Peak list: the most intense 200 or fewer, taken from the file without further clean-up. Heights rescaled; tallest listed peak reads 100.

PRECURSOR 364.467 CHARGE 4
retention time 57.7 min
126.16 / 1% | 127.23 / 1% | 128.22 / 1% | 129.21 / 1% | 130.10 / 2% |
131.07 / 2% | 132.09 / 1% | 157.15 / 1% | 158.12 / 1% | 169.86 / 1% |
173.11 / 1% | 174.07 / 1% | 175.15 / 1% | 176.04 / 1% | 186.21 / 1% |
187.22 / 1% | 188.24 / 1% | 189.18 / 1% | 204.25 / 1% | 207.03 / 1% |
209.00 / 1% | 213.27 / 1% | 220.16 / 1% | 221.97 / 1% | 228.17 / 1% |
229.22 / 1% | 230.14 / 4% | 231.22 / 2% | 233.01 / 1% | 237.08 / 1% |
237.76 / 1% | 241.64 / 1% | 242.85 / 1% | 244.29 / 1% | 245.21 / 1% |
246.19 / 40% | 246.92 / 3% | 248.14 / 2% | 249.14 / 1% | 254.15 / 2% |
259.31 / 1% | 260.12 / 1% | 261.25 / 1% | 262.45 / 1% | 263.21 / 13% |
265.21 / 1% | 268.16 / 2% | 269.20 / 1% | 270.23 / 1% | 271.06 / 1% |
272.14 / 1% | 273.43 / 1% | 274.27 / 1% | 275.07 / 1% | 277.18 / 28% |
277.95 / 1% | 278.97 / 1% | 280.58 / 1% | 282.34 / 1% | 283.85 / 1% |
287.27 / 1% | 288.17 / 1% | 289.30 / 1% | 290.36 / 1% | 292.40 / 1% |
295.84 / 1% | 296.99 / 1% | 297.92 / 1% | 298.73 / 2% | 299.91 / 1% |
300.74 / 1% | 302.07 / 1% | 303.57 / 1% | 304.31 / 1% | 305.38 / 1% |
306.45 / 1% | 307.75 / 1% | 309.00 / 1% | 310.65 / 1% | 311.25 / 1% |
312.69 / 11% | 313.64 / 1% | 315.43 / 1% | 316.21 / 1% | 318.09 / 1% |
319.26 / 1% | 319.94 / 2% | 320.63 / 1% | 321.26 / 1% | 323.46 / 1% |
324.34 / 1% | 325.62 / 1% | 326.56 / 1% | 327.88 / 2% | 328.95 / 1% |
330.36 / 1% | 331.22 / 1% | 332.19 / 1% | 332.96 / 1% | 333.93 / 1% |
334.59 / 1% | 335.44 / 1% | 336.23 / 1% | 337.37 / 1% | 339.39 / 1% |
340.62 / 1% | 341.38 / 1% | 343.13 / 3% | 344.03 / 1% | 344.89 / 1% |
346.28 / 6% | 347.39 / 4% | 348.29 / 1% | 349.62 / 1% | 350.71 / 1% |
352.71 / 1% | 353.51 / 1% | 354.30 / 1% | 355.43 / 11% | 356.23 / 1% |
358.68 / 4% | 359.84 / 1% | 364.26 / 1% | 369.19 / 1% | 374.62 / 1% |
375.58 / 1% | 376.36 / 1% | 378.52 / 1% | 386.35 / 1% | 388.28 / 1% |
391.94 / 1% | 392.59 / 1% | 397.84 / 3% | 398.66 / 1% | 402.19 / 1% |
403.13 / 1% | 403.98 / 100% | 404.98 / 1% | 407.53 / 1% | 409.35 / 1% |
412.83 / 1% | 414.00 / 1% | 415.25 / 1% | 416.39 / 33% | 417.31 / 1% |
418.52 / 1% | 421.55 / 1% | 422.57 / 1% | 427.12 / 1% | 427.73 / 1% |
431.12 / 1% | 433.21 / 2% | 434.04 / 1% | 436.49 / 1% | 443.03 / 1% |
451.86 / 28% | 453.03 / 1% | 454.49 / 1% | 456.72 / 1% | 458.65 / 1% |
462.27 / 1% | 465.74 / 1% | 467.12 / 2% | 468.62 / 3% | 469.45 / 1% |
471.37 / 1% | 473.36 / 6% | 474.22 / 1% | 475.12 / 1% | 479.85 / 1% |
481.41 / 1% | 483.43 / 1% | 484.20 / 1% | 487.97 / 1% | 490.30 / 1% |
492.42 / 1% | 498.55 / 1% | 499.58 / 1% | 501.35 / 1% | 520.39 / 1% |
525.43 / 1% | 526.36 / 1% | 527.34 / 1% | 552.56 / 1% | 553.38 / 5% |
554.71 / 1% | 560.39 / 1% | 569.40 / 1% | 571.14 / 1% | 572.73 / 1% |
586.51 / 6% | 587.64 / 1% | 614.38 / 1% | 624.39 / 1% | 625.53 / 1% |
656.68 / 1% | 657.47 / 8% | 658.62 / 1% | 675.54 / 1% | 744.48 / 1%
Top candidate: (+229.16)-GEHALK(+229.16)DAR, probability 70%; else (+229.16)-GEHAIK(+229.16)DAR, probability 30%
Precursor neutral mass: 1453.839 Da
Labelled peaks (top candidate):
y_2	246.19
b_3++	277.18
b_4++	312.69
y_3-H2O	343.13
b_7+++	403.98
b_2 or y_5++	416.39
y_6++	451.86
b_3	553.38

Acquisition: The sample was taken from Mus musculus. A biotinylated, photoreactive chemoproteomics probe mimicking the osteogenic oxysterol 20(S)-hydroxycholesterol was used to map its protein interactors in membranes of living mouse fibroblasts. Probe pulldowns with competition by 20(S)-hydroxycholesterol and related sterols were quantified by TMT multiplexing or label-free analysis. Sample conditions: strain: NIH3T3; material: cell lysate; extract: biotinylated 20(S)-hydroxycholesterol probe pulldown; method: TMT10plex labelling, real-time search. For digestion, trypsin was used. The method of fragmentation was CID. Expect fragment mass errors of up to 0.5 m/z.